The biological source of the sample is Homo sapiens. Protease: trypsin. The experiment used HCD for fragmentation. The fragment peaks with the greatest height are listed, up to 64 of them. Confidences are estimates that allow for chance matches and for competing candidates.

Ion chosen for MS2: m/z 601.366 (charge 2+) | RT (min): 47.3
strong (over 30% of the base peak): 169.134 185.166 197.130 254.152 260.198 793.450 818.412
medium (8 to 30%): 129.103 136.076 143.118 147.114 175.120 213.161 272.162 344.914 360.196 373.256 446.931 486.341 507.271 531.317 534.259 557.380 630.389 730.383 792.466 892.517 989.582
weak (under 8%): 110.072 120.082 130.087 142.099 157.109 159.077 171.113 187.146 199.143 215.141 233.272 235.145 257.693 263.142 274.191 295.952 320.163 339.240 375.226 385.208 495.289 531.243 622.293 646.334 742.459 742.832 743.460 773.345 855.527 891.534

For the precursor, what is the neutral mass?
In daltons, 1200.717, from (m/z − 1.00728) × 2.

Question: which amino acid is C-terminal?
K, lysine.

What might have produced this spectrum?
1. VIPVYVGVN(deam)IK (99%)

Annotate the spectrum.
y7 = 793.45 | a2 = 185.17 | y2 = 260.20 | internal PVY = 360.20 | y9 = 989.58 | y6 = 630.39 | y5 = 531.32 | y1-H2O = 129.10 | y1 = 147.11 | imm Y = 136.08 | b2 = 213.16 | y8 = 892.52 | y3 = 375.23 | y9 2+ = 495.29 | y1-NH3 = 130.09 | internal GVN(deam)I = 385.21 | internal YVG = 320.16